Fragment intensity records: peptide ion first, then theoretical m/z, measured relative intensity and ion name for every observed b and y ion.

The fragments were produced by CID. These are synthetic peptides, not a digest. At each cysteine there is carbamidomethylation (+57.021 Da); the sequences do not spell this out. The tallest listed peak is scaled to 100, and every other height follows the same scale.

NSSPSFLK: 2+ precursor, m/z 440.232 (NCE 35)
147.113=3 y1
202.082=60 b2
260.197=3 y2
289.114=21 b3
296.179=7 y5^2+
339.695=4 y6^2+
383.211=4 y7^2+
386.167=1 b4
407.265=1 y3
494.297=2 y4
591.350=100 y5
620.267=1 b6
678.382=97 y6
733.352=5 b7
765.414=8 y7

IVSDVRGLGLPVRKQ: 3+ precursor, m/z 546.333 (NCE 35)
213.160=3 b2
216.140=1 y3^2+
265.674=1 y4^2+
275.171=1 y2
300.192=1 b3
314.200=9 y5^2+
335.698=1 b6^2+
364.208=1 b7^2+
370.742=1 y6^2+
399.253=1 y7^2+
415.219=1 b4
420.751=1 b8^2+
431.272=1 y3
449.261=1 b9^2+
484.306=1 y9^2+
505.803=2 b10^2+
514.287=1 b5
530.341=1 y4
554.330=1 b11^2+
562.357=1 y10^2+
603.864=1 b12^2+
611.891=9 y11^2+
627.394=17 y5
669.404=2 y12^2+
670.388=2 b6
681.914=1 b13^2+
712.920=100 y13^2+
727.410=1 b7
740.478=1 y6
745.962=8 b14^2+
762.454=8 y14^2+
797.499=1 y7
840.494=1 b8
897.515=3 b9
910.583=1 y8
967.605=1 y9
1010.599=4 b10
1107.652=1 b11
1206.720=1 b12

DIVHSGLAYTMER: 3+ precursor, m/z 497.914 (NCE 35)
152.584=1 y2^2+
175.119=4 y1
218.105=2 y3^2+
229.118=13 b2
233.126=1 b4^2+
268.628=11 y4^2+
276.642=1 b5^2+
304.162=19 y2
305.153=4 b6^2+
328.187=23 b3
350.160=57 y5^2+
361.695=17 b7^2+
385.679=36 y6^2+
397.214=81 b8^2+
435.202=57 y3
442.221=4 y7^2+
478.745=100 b9^2+
514.247=2 y9^2+
529.269=63 b10^2+
536.250=86 y4
552.278=1 b5
582.777=58 y10^2+
594.790=6 b11^2+
609.299=9 b6
632.311=53 y11^2+
659.311=17 b12^2+
699.313=44 y5
722.383=44 b7
770.350=13 y6
793.420=58 b8
956.484=11 b9
1057.531=1 b10

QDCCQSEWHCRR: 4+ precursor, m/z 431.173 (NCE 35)
164.422=1 y3^3+
166.114=1 y2^2+
175.119=6 y1
210.108=1 y4^3+
244.093=4 b2
246.129=1 y3^2+
272.134=6 y5^3+
314.658=3 y4^2+
315.149=4 y6^3+
331.220=4 y2
344.159=14 y7^3+
386.846=23 y8^3+
404.123=19 b3
407.698=39 y5^2+
440.189=17 y9^3+
472.219=43 y6^2+
491.251=7 y3
493.533=13 y10^3+
515.735=100 y7^2+
531.875=20 y11^3+
564.154=10 b4
579.765=20 y8^2+
616.216=1 b9^2+
628.310=1 y4
659.780=2 y9^2+
692.213=4 b5
696.232=2 b10^2+
779.245=1 b6
797.309=1 y11^2+
908.287=1 b7

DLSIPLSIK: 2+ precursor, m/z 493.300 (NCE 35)
147.113=1 y1
229.118=31 b2
260.197=1 y2
279.186=1 y5^2+
316.150=10 b3
335.729=1 y6^2+
347.229=2 y3
379.245=1 y7^2+
429.234=11 b4
435.787=1 y8^2+
460.313=1 y4
526.287=1 b5
557.366=69 y5
639.371=1 b6
670.450=19 y6
726.403=1 b7
757.482=100 y7
839.487=1 b8
870.566=1 y8

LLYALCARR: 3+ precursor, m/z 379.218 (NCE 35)
166.114=1 y2^2+
175.119=1 y1
227.175=15 b2
281.648=1 y4^2+
338.190=2 y5^2+
373.708=7 y6^2+
390.239=1 b3
402.257=1 y3
455.240=100 y7^2+
461.276=1 b4
511.782=7 y8^2+
562.288=1 y4
574.360=1 b5
734.391=1 b6
746.409=1 y6

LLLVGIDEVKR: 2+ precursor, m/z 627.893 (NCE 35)
175.119=1 y1
227.175=20 b2
303.214=2 y2
323.680=1 y5^2+
340.259=24 b3
380.222=1 y6^2+
402.282=3 y3
408.732=7 y7^2+
439.328=4 b4
458.267=15 y8^2+
496.349=5 b5
514.809=61 y9^2+
531.325=12 y4
571.351=8 y10^2+
609.433=9 b6
646.352=19 y5
724.460=3 b7
759.436=13 y6
816.457=100 y7
853.503=1 b8
915.526=36 y8
952.571=2 b9
1028.610=18 y9
1080.666=1 b10
1141.694=1 y10

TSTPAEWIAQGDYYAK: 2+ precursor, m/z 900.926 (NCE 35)
290.135=1 b3
381.213=5 y3
387.187=1 b4
458.214=1 y8^2+
458.225=1 b5
544.277=10 y4
587.267=3 b6
659.304=6 y5
672.317=1 y11^2+
716.325=37 y6
756.362=100 y13^2+
773.346=7 b7
806.886=43 y14^2+
844.384=25 y7
850.402=14 y15^2+
886.430=11 b8
915.421=54 y8
957.468=5 b9
1028.505=26 y9
1085.526=9 b10
1142.548=3 b11
1214.584=25 y10
1257.575=7 b12
1343.627=7 y11
1414.664=1 y12
1420.638=4 b13
1511.717=8 y13
1583.701=3 b14
1612.764=1 y14
1654.738=4 b15

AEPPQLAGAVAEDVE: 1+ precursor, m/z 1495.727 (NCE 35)
523.251=1 b5
636.335=1 b6
661.304=1 y6
707.372=3 b7
764.394=1 b8
789.362=1 y8
835.431=4 b9
860.400=1 y9
934.499=19 b10
973.484=1 y10
1005.536=5 b11
1101.542=1 y11
1134.579=9 b12
1198.595=1 y12
1249.606=9 b13
1295.648=100 y13
1348.674=27 b14
1424.690=1 y14

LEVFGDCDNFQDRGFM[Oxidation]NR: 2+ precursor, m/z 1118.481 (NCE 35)
342.202=1 b3
436.197=1 y3
489.271=2 b4
546.292=1 b5
583.266=1 y4
640.287=15 y5
650.796=57 y10^2+
661.319=4 b6
708.310=3 y11^2+
788.325=100 y12^2+
796.388=33 y6
821.350=2 b7
827.352=1 b14^2+
845.839=5 y13^2+
874.349=2 y14^2+
911.415=2 y7
936.377=33 b8
947.883=6 y15^2+
997.418=32 y16^2+
1031.425=2 b17^2+
1039.474=2 y8
1050.420=7 b9
1061.939=2 y17^2+
1186.542=2 y9
1197.488=5 b10
1300.585=30 y10
1325.547=2 b11
1440.574=32 b12
1575.643=1 y12
1596.675=8 b13
1653.696=2 b14
1690.670=1 y13
1800.765=2 b15
1894.760=1 y15
1947.800=2 b16

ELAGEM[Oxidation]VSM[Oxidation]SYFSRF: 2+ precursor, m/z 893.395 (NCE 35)
314.171=1 b3
322.187=8 y2
371.193=1 b4
409.219=32 y3
477.213=1 y7^2+
500.235=3 b5
556.288=59 y4
570.263=1 y9^2+
643.781=4 y10^2+
647.271=7 b6
708.302=4 y11^2+
719.351=23 y5
736.813=18 y12^2+
746.339=31 b7
772.331=54 y13^2+
806.383=45 y6
810.855=35 b14^2+
828.873=3 y14^2+
833.371=5 b8
953.419=21 y7
980.406=10 b9
1040.451=100 y8
1067.438=5 b10
1139.519=31 y9
1230.502=14 b11
1286.554=27 y10
1377.570=12 b12
1415.597=3 y11
1464.602=5 b13
1472.618=11 y12
1543.656=3 y13
1620.703=1 b14
1656.740=1 y14

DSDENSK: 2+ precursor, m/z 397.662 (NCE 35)
147.113=15 y1
203.066=40 b2
234.145=14 y2
239.119=1 y4^2+
296.632=4 y5^2+
318.093=9 b3
340.148=14 y6^2+
348.188=29 y3
447.136=6 b4
477.230=29 y4
561.179=7 b5
592.257=100 y5
648.211=10 b6
679.289=3 y6

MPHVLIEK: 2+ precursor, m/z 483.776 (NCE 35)
147.113=1 y1
229.101=1 b2
233.118=1 b4^2+
251.665=1 y4^2+
276.155=1 y2
366.159=1 b3
369.729=100 y6^2+
389.239=1 y3
418.255=5 y7^2+
465.228=1 b4
502.324=2 y4
578.312=1 b5
601.392=2 y5
691.396=1 b6
738.451=5 y6
820.439=1 b7
835.504=3 y7